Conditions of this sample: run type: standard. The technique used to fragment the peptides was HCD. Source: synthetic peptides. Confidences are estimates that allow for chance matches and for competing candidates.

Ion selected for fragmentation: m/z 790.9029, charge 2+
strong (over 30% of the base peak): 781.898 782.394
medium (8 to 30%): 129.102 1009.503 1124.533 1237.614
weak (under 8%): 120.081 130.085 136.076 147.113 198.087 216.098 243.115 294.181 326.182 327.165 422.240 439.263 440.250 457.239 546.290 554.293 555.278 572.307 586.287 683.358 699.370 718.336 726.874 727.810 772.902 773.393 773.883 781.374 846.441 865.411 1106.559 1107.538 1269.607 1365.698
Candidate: QSKIDYFLEYFK
Reliability: near certain, 99%
Modifications: none; Error: -0.6 ppm; Matched intensity: 92%
Ion assignments: 147.113 (y1) | 294.181 (y2) | 586.287 (y4) | 699.370 (y5) | 846.441 (y6) | 1009.503 (y7) | 1124.533 (y8) | 1237.614 (y9) | 1365.698 (y10) | 683.358 (y10^2) | 726.874 (y11^2) | 216.098 (b2) | 572.307 (b5) | 129.102 (y1-18) | 130.085 (y1-17) | 198.087 (b2-18) | 326.182 (b3-18) | 327.165 (b3-17) | 439.263 (b4-18) | 440.250 (b4-17) | 554.293 (b5-18) | 555.278 (b5-17) | 718.336 (b6-17) | 865.411 (b7-17) | 1106.559 (b9-18) | 1107.538 (b9-17) | 1269.607 (b10-18) | 781.898 (prec-18^2) | 782.394 (prec-17^2) | 120.081 (Imm-F) | 136.076 (Imm-Y)